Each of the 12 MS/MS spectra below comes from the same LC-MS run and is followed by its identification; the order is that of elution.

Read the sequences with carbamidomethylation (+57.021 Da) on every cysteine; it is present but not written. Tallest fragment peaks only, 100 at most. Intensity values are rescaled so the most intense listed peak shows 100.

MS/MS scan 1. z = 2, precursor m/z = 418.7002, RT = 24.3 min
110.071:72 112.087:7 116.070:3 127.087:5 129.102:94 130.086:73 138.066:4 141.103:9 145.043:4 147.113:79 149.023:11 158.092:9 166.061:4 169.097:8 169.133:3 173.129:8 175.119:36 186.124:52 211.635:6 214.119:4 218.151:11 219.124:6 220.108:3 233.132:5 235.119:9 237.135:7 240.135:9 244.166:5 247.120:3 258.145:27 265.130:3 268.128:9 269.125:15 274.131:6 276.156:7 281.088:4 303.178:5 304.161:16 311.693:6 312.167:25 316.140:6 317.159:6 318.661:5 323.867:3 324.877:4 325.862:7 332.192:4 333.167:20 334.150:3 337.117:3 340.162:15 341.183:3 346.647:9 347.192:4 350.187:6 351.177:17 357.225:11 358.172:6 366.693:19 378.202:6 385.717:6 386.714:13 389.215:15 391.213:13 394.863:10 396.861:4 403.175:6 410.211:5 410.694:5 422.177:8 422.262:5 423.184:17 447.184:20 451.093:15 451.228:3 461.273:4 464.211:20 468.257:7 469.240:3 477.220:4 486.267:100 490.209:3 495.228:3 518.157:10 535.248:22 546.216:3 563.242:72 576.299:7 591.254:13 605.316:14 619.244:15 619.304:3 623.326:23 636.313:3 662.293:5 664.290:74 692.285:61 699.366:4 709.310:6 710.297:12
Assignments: y1 147.11; y2 218.15; y3 347.19; b3 403.18; b4 490.21; b5 619.24; y1-H2O 129.10; y1-NH3 130.09; a5 591.25; immonium R-NH3 112.09
Candidates, best first:
1. RMDSEAK | highly likely
Cleavages seen: 4 of 6; Measured neutral mass: 835.386 Da
Likely also present: NVHPGNAK [z=2] - b2 214.12; y3 332.19; b3 351.18; y4 389.22; y5 486.27; y6 623.33

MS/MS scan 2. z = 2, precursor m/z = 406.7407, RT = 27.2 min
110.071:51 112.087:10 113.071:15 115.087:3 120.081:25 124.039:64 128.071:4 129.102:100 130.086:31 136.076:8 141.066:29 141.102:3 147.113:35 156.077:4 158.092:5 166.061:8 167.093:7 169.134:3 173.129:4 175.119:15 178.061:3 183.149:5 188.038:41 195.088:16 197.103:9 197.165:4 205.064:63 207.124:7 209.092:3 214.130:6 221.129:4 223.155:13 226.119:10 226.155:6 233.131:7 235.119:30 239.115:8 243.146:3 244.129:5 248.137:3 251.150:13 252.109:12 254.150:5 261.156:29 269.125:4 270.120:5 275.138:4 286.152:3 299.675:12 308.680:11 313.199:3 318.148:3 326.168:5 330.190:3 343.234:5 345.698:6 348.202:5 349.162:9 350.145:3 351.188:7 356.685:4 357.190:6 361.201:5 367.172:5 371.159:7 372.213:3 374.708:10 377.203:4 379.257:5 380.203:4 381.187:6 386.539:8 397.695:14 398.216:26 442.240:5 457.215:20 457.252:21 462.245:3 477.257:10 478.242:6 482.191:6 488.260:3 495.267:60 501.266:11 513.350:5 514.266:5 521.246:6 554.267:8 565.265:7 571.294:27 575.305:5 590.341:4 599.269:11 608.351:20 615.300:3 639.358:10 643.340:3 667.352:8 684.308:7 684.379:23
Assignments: y1 175.12; y4 457.25; y5 571.29; y5^2 286.15; y6 684.38; y1-NH3 158.09; y2-H2O 214.13; y5-NH3 554.27; y6-NH3 667.35; immonium R-NH3 112.09
Candidates, best first:
1. KLNPQGR | highly likely
Cleavages seen: 4 of 6; Measured neutral mass: 811.467 Da

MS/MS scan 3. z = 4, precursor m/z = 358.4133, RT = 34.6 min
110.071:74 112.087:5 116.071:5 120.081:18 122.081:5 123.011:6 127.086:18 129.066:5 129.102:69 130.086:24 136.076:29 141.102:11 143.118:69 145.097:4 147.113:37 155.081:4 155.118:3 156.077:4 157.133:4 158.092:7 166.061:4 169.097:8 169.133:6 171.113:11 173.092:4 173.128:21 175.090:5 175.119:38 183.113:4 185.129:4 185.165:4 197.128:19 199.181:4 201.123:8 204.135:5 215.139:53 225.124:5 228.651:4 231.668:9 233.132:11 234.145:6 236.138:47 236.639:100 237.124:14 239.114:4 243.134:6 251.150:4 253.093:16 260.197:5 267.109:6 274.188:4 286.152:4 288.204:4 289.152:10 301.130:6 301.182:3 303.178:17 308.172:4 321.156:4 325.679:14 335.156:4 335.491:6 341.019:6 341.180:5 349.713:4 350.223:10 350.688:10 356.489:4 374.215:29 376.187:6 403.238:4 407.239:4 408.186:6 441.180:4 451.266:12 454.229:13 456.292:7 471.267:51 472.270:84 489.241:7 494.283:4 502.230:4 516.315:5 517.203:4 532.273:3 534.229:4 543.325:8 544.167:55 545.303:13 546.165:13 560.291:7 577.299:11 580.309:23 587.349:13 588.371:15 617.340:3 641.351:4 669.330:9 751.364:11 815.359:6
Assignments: y1 175.12; y2 274.19; y6 815.36; y6^2 408.19; y8^2 534.23; y8^3 356.49; b2 201.12; y1-NH3 158.09; y4-CH4SO 494.28; y6-CH4SO 751.36; y6-CH4SO^2 376.19; y8-CH4SO^2 502.23; b2-H2O 183.11; a2 173.13; immonium H 110.07; immonium R-NH3 112.09; immonium Y 136.08
Candidates, best first:
1. VTYHDPCHM[Oxidation]VR | highly likely
Cleavages seen: 5 of 10; Measured neutral mass: 1429.624 Da

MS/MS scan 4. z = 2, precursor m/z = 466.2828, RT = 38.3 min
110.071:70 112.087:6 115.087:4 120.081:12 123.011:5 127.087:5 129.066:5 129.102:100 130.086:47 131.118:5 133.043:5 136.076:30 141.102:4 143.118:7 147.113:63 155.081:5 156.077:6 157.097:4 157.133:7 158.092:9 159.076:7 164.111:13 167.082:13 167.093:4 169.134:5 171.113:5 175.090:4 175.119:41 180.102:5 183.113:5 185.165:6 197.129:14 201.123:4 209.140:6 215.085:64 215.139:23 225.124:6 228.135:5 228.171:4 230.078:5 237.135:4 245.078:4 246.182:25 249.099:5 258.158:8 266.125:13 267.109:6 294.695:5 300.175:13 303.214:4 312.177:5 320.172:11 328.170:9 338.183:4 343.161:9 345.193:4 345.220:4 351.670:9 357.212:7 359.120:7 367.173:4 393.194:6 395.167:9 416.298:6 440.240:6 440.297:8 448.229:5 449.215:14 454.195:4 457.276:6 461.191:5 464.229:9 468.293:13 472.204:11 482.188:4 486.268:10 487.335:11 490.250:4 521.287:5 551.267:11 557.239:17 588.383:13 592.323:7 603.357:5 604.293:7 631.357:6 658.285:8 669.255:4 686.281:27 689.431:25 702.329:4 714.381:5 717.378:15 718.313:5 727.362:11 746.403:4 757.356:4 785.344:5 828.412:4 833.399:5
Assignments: y1 175.12; y2 303.21; y3 416.30; y4 487.34; y5 588.38; y5^2 294.70; y6 689.43; y6^2 345.22; y1-NH3 158.09; b2-H2O 225.12; a2 215.14; precursor-H2O^2 457.28; immonium R-NH3 112.09
Candidates, best first:
1. ELTTAIKR | highly likely
Cleavages seen: 6 of 7; Measured neutral mass: 930.551 Da

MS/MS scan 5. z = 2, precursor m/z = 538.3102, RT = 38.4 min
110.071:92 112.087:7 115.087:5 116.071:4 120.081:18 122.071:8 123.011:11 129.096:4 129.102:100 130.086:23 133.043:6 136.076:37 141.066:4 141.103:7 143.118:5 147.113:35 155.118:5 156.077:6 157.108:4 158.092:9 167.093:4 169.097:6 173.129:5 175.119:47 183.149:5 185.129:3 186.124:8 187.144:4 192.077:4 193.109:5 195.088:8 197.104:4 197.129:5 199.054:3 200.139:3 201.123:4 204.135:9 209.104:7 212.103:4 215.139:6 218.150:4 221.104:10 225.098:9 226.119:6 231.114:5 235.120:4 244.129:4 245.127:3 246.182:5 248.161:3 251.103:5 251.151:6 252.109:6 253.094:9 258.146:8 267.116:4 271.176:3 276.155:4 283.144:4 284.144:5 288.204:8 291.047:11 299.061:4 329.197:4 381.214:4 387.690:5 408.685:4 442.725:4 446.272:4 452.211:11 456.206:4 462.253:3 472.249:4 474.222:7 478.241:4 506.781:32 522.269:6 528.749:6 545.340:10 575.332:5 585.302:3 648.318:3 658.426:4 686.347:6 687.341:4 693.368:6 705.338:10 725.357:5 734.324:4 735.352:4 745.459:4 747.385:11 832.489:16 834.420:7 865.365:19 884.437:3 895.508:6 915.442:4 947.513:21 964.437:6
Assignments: y1 175.12; y4 446.27; y5 545.34; y6 658.43; y7 745.46; y8 832.49; y9 947.51; b2 244.13; y1-H2O 157.11; y1-NH3 158.09; y3-H2O 329.20; b2-H2O 226.12; immonium R-NH3 112.09
Candidates, best first:
1. KDSSIVVATR | highly likely
Cleavages seen: 7 of 9; Measured neutral mass: 1074.606 Da

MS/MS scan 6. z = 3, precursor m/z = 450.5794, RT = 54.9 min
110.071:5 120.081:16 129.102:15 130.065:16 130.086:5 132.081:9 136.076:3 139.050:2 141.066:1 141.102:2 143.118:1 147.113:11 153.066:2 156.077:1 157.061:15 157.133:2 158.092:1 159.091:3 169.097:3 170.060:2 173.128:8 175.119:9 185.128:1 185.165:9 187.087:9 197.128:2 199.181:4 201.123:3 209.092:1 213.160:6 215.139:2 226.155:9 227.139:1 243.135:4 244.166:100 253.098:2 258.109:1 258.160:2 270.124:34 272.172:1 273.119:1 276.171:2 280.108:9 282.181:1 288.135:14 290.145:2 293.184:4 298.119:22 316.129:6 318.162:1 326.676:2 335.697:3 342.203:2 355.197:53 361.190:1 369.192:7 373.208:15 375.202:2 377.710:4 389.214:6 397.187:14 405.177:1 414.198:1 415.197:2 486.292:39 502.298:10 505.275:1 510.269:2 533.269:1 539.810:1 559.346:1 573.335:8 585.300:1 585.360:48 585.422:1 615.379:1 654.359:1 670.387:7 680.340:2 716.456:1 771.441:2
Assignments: y1 175.12; y2 290.15; y3 389.21; y4 502.30; y5 573.34; y6 670.39; y6^2 335.70; b2 276.17; b4 533.27; b5 680.34; y1-NH3 158.09; y2-NH3 273.12; b2-H2O 258.16; a4 505.28; immonium F 120.08
Candidates, best first:
1. FKQEFPAIVDR | highly likely
Cleavages seen: 8 of 10; Measured neutral mass: 1348.716 Da

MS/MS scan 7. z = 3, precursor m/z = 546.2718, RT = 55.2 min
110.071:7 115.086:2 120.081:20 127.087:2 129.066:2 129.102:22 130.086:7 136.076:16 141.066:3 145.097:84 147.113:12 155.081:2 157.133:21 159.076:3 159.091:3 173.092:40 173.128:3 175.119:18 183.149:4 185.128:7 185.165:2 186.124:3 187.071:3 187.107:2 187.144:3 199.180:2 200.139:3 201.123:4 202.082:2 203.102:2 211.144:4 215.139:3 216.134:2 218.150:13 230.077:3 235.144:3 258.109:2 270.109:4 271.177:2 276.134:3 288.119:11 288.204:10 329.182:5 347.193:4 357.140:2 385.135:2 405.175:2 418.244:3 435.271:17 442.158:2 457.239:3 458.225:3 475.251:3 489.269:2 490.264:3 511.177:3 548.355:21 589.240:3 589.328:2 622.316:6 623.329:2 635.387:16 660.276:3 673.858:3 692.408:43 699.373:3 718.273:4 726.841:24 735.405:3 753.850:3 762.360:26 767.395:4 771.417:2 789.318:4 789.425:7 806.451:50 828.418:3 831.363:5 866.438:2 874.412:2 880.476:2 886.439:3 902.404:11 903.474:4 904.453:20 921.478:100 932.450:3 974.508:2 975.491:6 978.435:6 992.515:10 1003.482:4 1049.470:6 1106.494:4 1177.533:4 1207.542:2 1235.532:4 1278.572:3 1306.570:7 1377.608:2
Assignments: y1 147.11; y2 218.15; y3 347.19; y4 475.25; y5 622.32; y6 735.41; y12^2 726.84; y13^2 762.36; b2 185.13; b8 902.40; y1-H2O 129.10; y1-NH3 130.09; y2-H2O 200.14; y2-NH3 201.12; y3-H2O 329.18; y4-H2O 457.24; y4-NH3 458.23; y13-NH3^2 753.85; a2 157.13; a8 874.41; int. FQE 405.18; immonium F 120.08
Candidates, best first:
1. LAGMREDELFQEAK | almost certain
Cleavages seen: 8 of 13; Measured neutral mass: 1635.794 Da

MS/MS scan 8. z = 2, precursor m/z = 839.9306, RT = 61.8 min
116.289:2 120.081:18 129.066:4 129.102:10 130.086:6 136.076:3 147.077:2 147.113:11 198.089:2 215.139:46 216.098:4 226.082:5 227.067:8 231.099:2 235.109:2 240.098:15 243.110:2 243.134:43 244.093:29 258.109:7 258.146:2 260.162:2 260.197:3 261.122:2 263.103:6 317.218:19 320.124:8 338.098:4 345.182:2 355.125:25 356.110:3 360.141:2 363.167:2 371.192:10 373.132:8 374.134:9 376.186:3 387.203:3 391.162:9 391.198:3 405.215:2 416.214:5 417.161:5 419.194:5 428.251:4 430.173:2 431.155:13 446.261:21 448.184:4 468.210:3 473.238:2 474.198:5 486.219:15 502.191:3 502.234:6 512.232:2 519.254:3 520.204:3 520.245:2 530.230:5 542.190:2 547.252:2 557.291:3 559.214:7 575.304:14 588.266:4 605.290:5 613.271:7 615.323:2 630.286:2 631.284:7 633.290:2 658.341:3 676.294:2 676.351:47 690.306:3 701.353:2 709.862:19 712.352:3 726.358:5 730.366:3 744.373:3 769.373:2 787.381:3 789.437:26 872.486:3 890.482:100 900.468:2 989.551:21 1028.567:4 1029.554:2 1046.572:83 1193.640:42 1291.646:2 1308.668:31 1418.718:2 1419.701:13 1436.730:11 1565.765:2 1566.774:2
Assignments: y1 147.11; y2 260.20; y3 317.22; y4 446.26; y5 575.30; y6 676.35; y7 789.44; y8 890.48; y9 989.55; y10 1046.57; y11 1193.64; y12 1308.67; y13 1436.73; y14 1565.77; b2 243.13; b3 371.19; b4 486.22; b5 633.29; b6 690.31; y1-H2O 129.10; y1-NH3 130.09; y4-H2O 428.25; y5-H2O 557.29; y6-H2O 658.34; y10-H2O 1028.57; y10-NH3 1029.55; y12-NH3 1291.65; y13-H2O 1418.72; y13-NH3 1419.70; y13-H2O^2 709.86; b4-H2O 468.21; a2 215.14; a5 605.29; int. QD-CO 216.10; int. TE 231.10; int. DF-CO 235.11; int. EQ-H2O 240.10; int. QD 244.09; int. EQ 258.11; int. GVT 258.15; int. DF 263.10; int. DFG 320.12; int. EQD-H2O 355.13; int. TEE 360.14; int. EQD 373.13; int. QDF 391.16; int. FGVT 405.22; int. TEEG 417.16; int. DFGV 419.19; int. QDFG 448.18; int. EQDF 520.20; immonium F 120.08; y14 13C 1566.77
Candidates, best first:
1. IEQDFGVTITEEGIK | almost certain
Cleavages seen: 14 of 14; Measured neutral mass: 1677.847 Da

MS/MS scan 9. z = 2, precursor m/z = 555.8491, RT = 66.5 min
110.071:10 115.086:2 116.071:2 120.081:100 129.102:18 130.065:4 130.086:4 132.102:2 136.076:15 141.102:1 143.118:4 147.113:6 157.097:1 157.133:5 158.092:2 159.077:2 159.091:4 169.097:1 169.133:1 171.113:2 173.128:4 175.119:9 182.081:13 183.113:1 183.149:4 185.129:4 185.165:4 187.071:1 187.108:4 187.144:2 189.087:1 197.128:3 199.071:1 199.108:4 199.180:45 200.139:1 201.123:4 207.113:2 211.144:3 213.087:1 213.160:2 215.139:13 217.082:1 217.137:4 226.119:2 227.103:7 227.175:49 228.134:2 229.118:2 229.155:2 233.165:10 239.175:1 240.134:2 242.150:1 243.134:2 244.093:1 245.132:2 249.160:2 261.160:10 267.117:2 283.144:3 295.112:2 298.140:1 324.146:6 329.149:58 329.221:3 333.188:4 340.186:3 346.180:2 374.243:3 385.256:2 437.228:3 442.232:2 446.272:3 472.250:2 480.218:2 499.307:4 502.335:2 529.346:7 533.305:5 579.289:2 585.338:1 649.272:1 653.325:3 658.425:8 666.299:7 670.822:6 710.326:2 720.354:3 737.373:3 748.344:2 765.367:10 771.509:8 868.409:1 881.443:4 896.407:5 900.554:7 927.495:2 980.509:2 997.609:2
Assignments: y1 175.12; y4 502.34; y6 658.43; y7 771.51; y8 900.55; y9 997.61; y9^2 499.31; b2 211.14; b3 340.19; y1-NH3 158.09; a2 183.15
Candidates, best first:
1. LPELGVTILR | highly likely
Cleavages seen: 6 of 9; Measured neutral mass: 1109.684 Da

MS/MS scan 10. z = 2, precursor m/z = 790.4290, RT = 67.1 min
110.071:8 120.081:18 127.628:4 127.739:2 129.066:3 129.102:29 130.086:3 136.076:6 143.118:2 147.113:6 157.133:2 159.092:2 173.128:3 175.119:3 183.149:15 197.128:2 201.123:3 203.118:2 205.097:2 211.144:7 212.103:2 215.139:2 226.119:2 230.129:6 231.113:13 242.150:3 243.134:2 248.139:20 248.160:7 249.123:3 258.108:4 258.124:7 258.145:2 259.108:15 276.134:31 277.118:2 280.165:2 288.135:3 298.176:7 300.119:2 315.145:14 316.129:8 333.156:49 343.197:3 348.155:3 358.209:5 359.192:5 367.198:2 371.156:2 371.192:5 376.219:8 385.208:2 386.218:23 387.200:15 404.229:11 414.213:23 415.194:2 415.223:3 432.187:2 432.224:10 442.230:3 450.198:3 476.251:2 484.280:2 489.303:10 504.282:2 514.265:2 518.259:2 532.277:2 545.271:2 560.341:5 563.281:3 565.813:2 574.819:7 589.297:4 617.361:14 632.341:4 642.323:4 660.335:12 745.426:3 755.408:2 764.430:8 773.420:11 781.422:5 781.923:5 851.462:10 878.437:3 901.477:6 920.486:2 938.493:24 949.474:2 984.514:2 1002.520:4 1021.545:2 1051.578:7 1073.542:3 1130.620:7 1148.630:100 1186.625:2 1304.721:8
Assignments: y1 147.11; y2 248.16; y3 376.22; y4 489.30; y5 560.34; y6 617.36; y7 764.43; y8 851.46; y9 938.49; y10 1051.58; y11 1148.63; y11^2 574.82; y13 1304.72; b2 276.13; b3 333.16; b4 432.22; y1-H2O 129.10; y1-NH3 130.09; y3-H2O 358.21; y3-NH3 359.19; y9-H2O 920.49; y11-H2O 1130.62; y11-H2O^2 565.81; b2-H2O 258.12; b2-NH3 259.11; b3-H2O 315.15; b3-NH3 316.13; b4-H2O 414.21; b4-NH3 415.19; b11-H2O 1073.54; b12-H2O 1186.63; a2 248.14; a4 404.23; precursor-H2O^2 781.42; int. GA 129.07; int. LS-CO 173.13; int. PL-CO 183.15; int. VP 197.13; int. LS 201.12; int. FG 205.10; int. PL 211.14; int. IQ 242.15; int. PLS-H2O 280.17; int. PLS 298.18; int. IQT 343.20; int. PLSS 385.21; int. PLSSF 532.28; int. PLSSFG 589.30; immonium F 120.08; precursor-H2O^2 13C 781.92
Candidates, best first:
1. QFGVPLSSFGAIQTK | almost certain
Cleavages seen: 13 of 14; Measured neutral mass: 1578.843 Da

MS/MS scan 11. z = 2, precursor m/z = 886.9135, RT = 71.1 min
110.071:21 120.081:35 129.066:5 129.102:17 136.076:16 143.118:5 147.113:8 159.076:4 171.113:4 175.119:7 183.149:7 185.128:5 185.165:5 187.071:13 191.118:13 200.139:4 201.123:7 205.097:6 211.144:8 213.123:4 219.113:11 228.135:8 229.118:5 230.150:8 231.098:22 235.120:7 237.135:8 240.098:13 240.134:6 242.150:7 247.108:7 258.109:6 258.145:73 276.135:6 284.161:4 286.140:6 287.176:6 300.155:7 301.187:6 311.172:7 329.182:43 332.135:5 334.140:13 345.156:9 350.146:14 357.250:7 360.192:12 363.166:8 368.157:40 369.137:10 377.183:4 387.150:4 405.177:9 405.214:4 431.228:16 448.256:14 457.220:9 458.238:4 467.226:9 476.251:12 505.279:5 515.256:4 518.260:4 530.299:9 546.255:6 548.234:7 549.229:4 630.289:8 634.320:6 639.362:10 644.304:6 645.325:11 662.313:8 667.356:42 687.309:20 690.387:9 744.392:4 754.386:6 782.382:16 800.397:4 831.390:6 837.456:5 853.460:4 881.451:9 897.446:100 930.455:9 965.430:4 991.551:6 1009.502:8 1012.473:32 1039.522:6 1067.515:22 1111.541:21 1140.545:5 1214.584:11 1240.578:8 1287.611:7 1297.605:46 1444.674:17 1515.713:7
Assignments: y1 147.11; y6 690.39; y7 837.46; y9 1009.50; y10 1140.55; y11 1287.61; y11^2 644.30; y13 1515.71; b2 258.11; b3 387.15; y1-H2O 129.10; y2-H2O 230.15; b2-H2O 240.10; b3-H2O 369.14; immonium F 120.08
Candidates, best first:
1. EQEVFMGDFPLMTTK | highly likely
Cleavages seen: 8 of 14; Measured neutral mass: 1771.812 Da

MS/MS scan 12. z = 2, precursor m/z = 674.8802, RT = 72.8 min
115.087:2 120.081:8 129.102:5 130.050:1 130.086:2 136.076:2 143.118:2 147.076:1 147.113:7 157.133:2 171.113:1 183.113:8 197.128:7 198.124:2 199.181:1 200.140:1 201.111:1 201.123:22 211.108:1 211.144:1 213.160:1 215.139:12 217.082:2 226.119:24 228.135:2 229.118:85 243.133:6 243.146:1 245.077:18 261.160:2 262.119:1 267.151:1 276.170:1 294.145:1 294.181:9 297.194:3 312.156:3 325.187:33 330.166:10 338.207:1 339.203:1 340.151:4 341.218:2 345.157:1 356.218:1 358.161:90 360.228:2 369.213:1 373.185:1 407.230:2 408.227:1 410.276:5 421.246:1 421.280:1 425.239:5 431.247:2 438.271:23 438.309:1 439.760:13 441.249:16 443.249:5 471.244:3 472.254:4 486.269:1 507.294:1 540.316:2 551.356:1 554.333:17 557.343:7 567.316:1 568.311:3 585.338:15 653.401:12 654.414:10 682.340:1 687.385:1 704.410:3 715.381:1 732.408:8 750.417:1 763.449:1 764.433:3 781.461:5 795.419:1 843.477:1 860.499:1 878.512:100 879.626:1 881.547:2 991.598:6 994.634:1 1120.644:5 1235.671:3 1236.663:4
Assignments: y1 147.11; y2 294.18; y3 441.25; y4 554.33; y5 653.40; y6 781.46; y7 878.51; y7^2 439.76; y8 991.60; y9 1120.64; y10 1235.67; b2 229.12; b3 358.16; b4 471.24; b7 795.42; y1-H2O 129.10; y1-NH3 130.09; y2-H2O 276.17; y6-NH3 764.43; y7-NH3^2 431.25; b2-H2O 211.11; b3-H2O 340.15; a2 201.12; a3 330.17; a4 443.25; int. PQ-CO 198.12; int. QV-CO 200.14; int. IP 211.14; int. VL 213.16; int. EI-CO 215.14; int. DE-CO 217.08; int. PQ 226.12; int. QV 228.14; int. EI 243.13; int. DE 245.08; int. LF 261.16; int. PQV 325.19; int. IPQ 339.20; int. QVL 341.22; int. VLF 360.23; int. LFF 408.23; int. IPQV 438.27; int. VLFF 507.29; int. PQVLF 585.34; int. PQVLFF 732.41; immonium F 120.08
Candidates, best first:
1. LDEIPQVLFFK | almost certain
Cleavages seen: 10 of 10; Measured neutral mass: 1347.746 Da

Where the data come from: Proteolytic enzyme: trypsin. MS/MS on Orbitrap Exploris 480, fragmentation by HCD.